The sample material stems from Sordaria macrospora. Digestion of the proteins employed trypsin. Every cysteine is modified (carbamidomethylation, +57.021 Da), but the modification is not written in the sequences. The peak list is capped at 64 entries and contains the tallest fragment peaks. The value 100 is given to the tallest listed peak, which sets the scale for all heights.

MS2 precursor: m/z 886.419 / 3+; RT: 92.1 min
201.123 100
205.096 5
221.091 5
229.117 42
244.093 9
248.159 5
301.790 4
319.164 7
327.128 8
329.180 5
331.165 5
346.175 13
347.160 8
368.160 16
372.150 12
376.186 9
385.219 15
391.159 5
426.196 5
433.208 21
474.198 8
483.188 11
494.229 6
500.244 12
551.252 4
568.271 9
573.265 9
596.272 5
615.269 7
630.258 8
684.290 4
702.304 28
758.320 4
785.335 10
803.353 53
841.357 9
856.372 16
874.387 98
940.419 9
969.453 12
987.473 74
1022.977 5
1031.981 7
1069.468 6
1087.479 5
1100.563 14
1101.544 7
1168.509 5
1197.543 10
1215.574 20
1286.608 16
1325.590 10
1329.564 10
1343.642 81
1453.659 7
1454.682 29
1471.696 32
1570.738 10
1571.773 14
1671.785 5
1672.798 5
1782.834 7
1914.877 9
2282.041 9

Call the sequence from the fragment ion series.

The neutral mass is 2656.235 Da for the 3+ precursor at m/z 886.419.

Beginning at water plus a proton (19.018), read the y ions from the C-terminus:
y2 248.159: +229.141 = maybe K + T; order not shown
y3 385.219: +137.060 = H
y4 500.244: +115.025 = D
y5 615.269: +115.025 = D
y6 702.304: +87.035 = S
y7 803.353: +101.049 = T
y8 874.387: +71.034 = A
y9 987.473: +113.086 = L/I
y10 1100.563: +113.090 = L/I
y11 1215.574: +115.011 = D
y12 1286.608: +71.034 = A
y13 1343.642: +57.034 = G
y14 1471.696: +128.054 = Q
y? 2282.041: +810.345 = a stretch of undetermined residues
Intact peptide (MH+) less the final y ion: 375.20 = a stretch of undetermined residues

The b series is read from the N-terminus and starts from a proton (1.007):
b2 229.117: +228.110 = maybe D + L/I, or E + V, or M + P; order not shown
b3 376.186: +147.069 = F
b4 433.208: +57.022 = G
b5 596.272: +163.064 = Y
b? 1087.479: +491.207 = a stretch of undetermined residues

Given the precursor mass, the b ion at 1087.479 and the y ion at 1471.696 break bonds that are 99.07 apart: V

Together the steps give <gap 228.110>FGY<gap 491.207>VQGADLLATSDDH<gap 229.141>, with each open stretch written as its mass. L = Leu or Ile.

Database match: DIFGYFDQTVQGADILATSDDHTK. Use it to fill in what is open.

Gap 228.110 -> DI (228.111)
Gap 491.207 -> FDQT (491.202)
Gap 229.141 -> TK (229.143)
Calculated mass 2656.229 Da; observed 2656.235 Da.

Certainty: very high, 99%
Fragment matches: 248.159 y2, 385.219 y3, 500.244 y4, 615.269 y5, 702.304 y6, 803.353 y7, 874.387 y8, 987.473 y9, 1100.563 y10, 1215.574 y11, 1286.608 y12, 1343.642 y13, 1471.696 y14, 1671.785 y16, 1914.877 y18, 2282.041 y21, 229.117 b2, 376.186 b3, 433.208 b4, 596.272 b5, 1087.479 b9, 684.290 y6-H2O, 785.335 y7-H2O, 856.372 y8-H2O, 969.453 y9-H2O, 1454.682 y14-NH3, 1782.834 y17-NH3, 1022.977 y19-NH3++, 1069.468 b9-H2O, 1168.509 b10-H2O, 201.123 a2, 568.271 a5, 205.096 internal-FG, 221.091 internal-GY, 244.093 internal-DQ, 329.180 internal-QTV, 368.160 internal-FGY, 372.150 internal-QGAD, 391.159 internal-FDQ, 483.188 internal-GYFD, 1672.798 y16 M+1